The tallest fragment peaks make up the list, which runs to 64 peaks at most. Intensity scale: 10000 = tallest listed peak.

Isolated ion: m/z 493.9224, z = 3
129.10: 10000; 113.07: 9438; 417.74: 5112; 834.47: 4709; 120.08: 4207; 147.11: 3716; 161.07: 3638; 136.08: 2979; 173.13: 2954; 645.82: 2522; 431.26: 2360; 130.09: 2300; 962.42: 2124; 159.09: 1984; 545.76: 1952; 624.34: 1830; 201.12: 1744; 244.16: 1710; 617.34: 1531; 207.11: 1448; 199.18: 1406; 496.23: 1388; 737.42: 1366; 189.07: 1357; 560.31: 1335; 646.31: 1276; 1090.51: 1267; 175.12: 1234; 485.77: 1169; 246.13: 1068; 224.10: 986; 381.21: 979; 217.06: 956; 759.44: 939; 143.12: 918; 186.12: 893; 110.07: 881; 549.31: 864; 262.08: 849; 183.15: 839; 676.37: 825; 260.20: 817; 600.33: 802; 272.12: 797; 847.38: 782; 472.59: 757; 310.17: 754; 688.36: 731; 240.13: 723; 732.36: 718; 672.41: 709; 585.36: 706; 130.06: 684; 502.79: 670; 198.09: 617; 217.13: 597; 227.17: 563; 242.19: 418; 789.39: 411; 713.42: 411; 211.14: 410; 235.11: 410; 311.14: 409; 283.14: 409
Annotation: {"y1 +K": 147.11, "y3 +SF": 381.21, "y4 +D": 496.23, "y5 +K": 624.34, "y6 +L": 737.42, "y7 +P": 834.47, "y7++": 417.74, "y9++ +GL": 502.79, "y10++ +D": 560.31, "b2 +M(ox)N": 262.08, "y1-H2O": 129.10, "y1-NH3": 130.09, "b2-CH4SO": 198.09, "parent-CH4SO+++": 472.59, "internal VDG": 272.12, "internal PLKDSF": 688.36, "Imm-F": 120.08}
Putative peptide: M(ox)NVDGLPLKDSFK [confident, 99%]
Modifications: oxidation on M1
Elemental formula: C65H106N16O21S
Matched intensity: 39%
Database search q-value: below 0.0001
From protein: Uncharacterized protein (A0A7M7LJU2)
Protein positions: 748-760
Measured neutral mass: 1478.745 Da
Looks chimeric with: GMSLKDDDWGNIK [z=3] - b2 189.07, y2 260.20, y4 431.26, y5 617.34, y6 732.36, y8 962.42, y9 1090.51

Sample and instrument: The sample was prepared from Nasonia vitripennis. Proteins were cut into peptides with trypsin. The peptides were measured on Q Exactive HF.